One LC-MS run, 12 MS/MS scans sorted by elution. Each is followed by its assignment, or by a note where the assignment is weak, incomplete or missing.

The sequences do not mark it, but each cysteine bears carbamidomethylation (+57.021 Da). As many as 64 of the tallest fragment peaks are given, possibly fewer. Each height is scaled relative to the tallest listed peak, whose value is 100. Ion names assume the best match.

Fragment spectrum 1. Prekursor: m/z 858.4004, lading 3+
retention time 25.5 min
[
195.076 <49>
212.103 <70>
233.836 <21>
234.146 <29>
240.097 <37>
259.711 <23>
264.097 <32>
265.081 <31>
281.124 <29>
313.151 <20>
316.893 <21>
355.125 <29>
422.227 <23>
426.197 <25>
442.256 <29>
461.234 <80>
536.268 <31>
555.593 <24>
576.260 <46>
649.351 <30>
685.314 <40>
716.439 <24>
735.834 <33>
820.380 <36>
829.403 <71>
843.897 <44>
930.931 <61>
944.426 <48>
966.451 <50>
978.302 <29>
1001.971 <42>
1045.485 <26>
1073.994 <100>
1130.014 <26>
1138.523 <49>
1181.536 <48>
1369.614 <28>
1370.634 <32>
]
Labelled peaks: 234.146 y2 +SK, 422.227 y4 +ST, 536.268 y5 +N, 649.351 y6 +L, 843.897 y15²⁺, 930.931 y17²⁺ +SS, 966.451 y18²⁺ +A, 1001.971 y19²⁺ +A, 1045.485 y20²⁺ +S, 1073.994 y21²⁺ +G, 1181.536 y23²⁺ +SQ, 820.380 y24³⁺ +P, 212.103 b2 +NP, 195.076 b2-NH3, 281.124 b3-H2O, 313.151 internal-PSQ
Suggested sequence: NPSQGSAASSPAEREPENDLNSTSK (confidence 90%)
Intensity explained: 47%; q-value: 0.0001; From protein: RUN and FYVE domain containing 1 (RUFY1, A0A671U8R6); Measured neutral mass: 2572.179 Da

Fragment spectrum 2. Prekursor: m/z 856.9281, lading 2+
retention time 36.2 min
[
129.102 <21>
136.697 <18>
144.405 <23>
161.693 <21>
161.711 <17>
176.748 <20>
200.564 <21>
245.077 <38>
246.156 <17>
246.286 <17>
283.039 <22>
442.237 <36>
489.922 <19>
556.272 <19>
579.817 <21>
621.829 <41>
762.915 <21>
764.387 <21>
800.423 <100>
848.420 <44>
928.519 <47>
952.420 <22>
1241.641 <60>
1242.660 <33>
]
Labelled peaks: 246.156 y2 +AR, 800.423 y7, 928.519 y8 +K, 1241.641 y11 +PTD, 245.077 b2 +ED, 848.420 precursor-NH3²⁺
Suggested sequence: EDINPTDKPSIQEAR (confidence 90%)
Intensity explained: 42%; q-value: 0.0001; From protein: Carboxymethylenebutenolidase homolog (CMBL, A0A671XEN8); Measured neutral mass: 1711.842 Da

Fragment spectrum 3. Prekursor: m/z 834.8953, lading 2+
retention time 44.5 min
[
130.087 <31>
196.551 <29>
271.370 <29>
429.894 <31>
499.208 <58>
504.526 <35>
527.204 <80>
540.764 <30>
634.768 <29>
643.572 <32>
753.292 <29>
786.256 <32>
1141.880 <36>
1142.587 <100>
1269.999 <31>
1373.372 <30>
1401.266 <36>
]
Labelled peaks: 1142.587 y12, 527.204 b5, 753.292 b7 +PE, 130.087 y1-NH3, 499.208 a5
Suggested sequence: SNMGHPEPASGMAALAK (confidence 60%); else other (confidence 40%)
Measured neutral mass: 1667.776 Da

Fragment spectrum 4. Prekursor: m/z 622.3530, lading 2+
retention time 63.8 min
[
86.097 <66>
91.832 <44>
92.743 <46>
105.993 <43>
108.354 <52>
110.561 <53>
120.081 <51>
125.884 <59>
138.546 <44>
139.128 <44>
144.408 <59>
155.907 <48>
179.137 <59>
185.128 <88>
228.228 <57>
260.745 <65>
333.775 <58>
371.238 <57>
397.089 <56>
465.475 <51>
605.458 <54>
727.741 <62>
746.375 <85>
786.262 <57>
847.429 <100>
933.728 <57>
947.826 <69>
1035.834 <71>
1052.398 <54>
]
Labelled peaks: 746.375 y6, 847.429 y7 +T, 185.128 b2 +LA, 86.097 Imm-L/I
Suggested sequence: LAVLTSQLNER (confidence 90%)
Intensity explained: 20%; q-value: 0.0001; From protein: MIA SH3 domain ER export factor 3 (mia3, A0A671UGL8); Measured neutral mass: 1242.691 Da

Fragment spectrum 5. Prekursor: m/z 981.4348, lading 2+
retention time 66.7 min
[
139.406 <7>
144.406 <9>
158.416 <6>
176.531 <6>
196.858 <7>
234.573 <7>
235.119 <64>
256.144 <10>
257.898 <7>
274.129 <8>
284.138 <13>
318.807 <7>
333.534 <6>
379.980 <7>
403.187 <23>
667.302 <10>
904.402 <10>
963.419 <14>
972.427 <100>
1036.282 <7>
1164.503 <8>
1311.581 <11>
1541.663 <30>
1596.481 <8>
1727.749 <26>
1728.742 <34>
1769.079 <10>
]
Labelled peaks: 1164.503 y11, 1311.581 y12 +F, 1541.663 y14 +TE, 1727.749 y15 +W, 235.119 b2 +HP, 403.187 b3-H2O, 972.427 precursor-H2O²⁺, 256.144 internal-PW-CO, 284.138 internal-PW, 1728.742 y15 13C
Suggested sequence: HPWTEFAESAEEGNTTR (confidence 90%)
Intensity explained: 70%; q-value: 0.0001; From protein: Beta-ureidopropionase (UPB1, A0A671XIF1); Measured neutral mass: 1960.855 Da

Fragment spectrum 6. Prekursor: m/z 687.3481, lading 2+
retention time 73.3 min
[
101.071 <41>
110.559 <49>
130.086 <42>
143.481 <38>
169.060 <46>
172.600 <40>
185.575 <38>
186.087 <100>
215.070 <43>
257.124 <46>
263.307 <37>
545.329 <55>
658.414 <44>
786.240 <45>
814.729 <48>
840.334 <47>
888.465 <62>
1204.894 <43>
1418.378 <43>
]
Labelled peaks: 545.329 y5, 658.414 y6 +I, 888.465 y8 +DD, 186.087 b2 +AN, 257.124 b3 +A, 130.086 y1-NH3, 169.060 b2-NH3, 101.071 Imm-Q
Suggested sequence: ANATQDDIIGDLK (confidence 90%)
Intensity explained: 48%; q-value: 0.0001; From protein: Ribosyldihydronicotinamide dehydrogenase [quinone] (NQO2, A0A671X0P2); Measured neutral mass: 1372.682 Da

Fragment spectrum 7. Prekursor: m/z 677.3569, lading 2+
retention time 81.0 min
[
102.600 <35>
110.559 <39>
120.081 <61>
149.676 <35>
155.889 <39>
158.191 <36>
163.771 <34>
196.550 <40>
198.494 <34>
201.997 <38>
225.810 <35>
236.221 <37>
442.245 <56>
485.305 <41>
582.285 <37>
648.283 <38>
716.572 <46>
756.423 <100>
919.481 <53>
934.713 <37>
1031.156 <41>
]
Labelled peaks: 485.305 y5, 756.423 y8 +PSS, 919.481 y9 +Y, 120.081 Imm-F
Suggested sequence: FSSLYPSSPLAGK (confidence 90%)
Intensity explained: 28%; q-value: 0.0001; From protein: Terpene cyclase/mutase family member (LSS, A0A671U6I8); Measured neutral mass: 1352.699 Da

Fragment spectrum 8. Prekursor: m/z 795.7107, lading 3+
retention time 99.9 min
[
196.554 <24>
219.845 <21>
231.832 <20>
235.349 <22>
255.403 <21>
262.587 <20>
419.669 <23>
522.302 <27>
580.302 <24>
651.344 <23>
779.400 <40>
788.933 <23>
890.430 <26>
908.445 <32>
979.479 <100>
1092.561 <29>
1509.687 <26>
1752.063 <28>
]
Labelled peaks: 522.302 y4, 651.344 y5 +E, 779.400 y6 +Q, 908.445 y7 +E, 979.479 y8 +A, 1092.561 y9 +L, 890.430 y7-H2O
Suggested sequence: MTGQNEGFTAQQLAEQETFVR (confidence 90%)
Intensity explained: 52%; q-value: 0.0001; From protein: Uridylate-specific endoribonuclease (ENDOU, A0A671TIF3); Measured neutral mass: 2384.110 Da

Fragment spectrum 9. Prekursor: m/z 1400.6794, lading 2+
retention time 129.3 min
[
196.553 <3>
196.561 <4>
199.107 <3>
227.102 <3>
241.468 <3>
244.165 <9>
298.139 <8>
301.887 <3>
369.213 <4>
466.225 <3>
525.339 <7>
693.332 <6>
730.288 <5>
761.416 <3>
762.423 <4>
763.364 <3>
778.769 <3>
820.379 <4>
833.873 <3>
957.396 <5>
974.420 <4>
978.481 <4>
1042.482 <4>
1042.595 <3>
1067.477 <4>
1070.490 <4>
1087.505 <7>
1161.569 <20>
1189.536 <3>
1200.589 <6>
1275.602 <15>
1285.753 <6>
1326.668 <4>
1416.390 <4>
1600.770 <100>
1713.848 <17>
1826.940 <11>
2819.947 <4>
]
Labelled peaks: 693.332 y6, 1161.569 y11, 1275.602 y12 +N, 1600.770 y15 +PLD, 1713.848 y16 +L, 1826.940 y17 +L, 974.420 b9, 1087.505 b10 +L, 1200.589 b11 +L, 957.396 b9-NH3
Suggested sequence: MGLSNQDEVLLPLDNPSGNITGTVCR (confidence 60%); else other (confidence 40%)
Measured neutral mass: 2799.344 Da

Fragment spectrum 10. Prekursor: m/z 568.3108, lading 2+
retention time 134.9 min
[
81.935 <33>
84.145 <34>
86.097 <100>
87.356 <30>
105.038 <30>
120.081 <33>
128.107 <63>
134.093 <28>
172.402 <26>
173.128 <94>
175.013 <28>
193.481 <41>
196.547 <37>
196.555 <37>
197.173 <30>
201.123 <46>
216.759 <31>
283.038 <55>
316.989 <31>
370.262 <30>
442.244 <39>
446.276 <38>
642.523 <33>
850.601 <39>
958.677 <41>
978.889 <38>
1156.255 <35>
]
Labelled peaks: 446.276 y3 +WIK, 201.123 b2 +VT, 173.128 a2, 86.097 Imm-L/I, 120.081 Imm-F
Suggested sequence: VTNFLDWIK (confidence 90%)
Intensity explained: 28%; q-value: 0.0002; Measured neutral mass: 1134.607 Da

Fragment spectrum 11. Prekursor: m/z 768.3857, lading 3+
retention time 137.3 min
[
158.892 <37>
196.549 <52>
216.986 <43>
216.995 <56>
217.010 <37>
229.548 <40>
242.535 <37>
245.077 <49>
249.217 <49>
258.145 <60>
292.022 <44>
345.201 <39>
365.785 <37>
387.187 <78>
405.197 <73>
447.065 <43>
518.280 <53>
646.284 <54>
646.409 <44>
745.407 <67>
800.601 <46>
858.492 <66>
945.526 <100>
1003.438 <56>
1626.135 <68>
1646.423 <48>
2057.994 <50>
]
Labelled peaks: 405.197 y3 +EEK, 518.280 y4 +L, 745.407 y6 +NL, 858.492 y7 +L, 945.526 y8 +S, 258.145 b2 +EK, 646.284 b6, 1003.438 b9 +IED, 387.187 y3-H2O, 245.077 internal-ED
Suggested sequence: EKMDAAIEDLNQSLNLLEEK (confidence 90%)
Intensity explained: 46%; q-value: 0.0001; From protein: glutathione transferase (gstt1a, A0A671X715); Measured neutral mass: 2302.135 Da

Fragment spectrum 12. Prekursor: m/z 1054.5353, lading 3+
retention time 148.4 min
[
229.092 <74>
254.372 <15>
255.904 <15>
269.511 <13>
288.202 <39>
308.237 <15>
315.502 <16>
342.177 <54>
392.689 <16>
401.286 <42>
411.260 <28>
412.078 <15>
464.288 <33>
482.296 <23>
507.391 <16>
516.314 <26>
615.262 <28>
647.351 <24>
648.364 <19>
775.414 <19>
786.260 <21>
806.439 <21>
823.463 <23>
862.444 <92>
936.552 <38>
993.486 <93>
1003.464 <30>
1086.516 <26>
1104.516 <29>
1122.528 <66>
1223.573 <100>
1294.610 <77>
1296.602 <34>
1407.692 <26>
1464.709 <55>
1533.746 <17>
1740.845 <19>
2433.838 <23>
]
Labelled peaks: 288.202 y2 +IR, 401.286 y3 +I, 516.314 y4 +D, 647.351 y5 +M, 775.414 y6 +Q, 862.444 y7 +S, 993.486 y8 +M, 1122.528 y9 +E, 1223.573 y10 +T, 1294.610 y11 +A, 1407.692 y12 +L, 1464.709 y13 +G, 1740.845 y15 +EF, 229.092 b2 +NN, 342.177 b3 +L, 823.463 b8, 936.552 b9 +I, 1104.516 y9-H2O, 806.439 b8-NH3, 411.260 internal-PTLV, 482.296 internal-PTLVA, 615.262 internal-PDSSVE
Suggested sequence: NNLPTLVAIPDSSVEFGLATEMSQMDIIR (confidence 99%)
Intensity explained: 76%; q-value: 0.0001; From protein: Metalloendopeptidase (LOC115586111, A0A671X9Q6); Measured neutral mass: 3160.584 Da

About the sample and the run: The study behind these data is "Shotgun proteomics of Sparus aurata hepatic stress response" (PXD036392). Derived from Sparus aurata. Label-free shotgun proteomics of gilthead seabream liver to characterise the hepatic stress response. Three separate trials (overcrowding, repeated net handling with air exposure, and hypoxia) each compared a control group with a challenged group in triplicate tanks, with two fish sampled per tank. Sample conditions: material: liver; trial: overcrowding; time: 54 days. Proteolysis was carried out with trypsin. For these measurements the instrument was Q Exactive.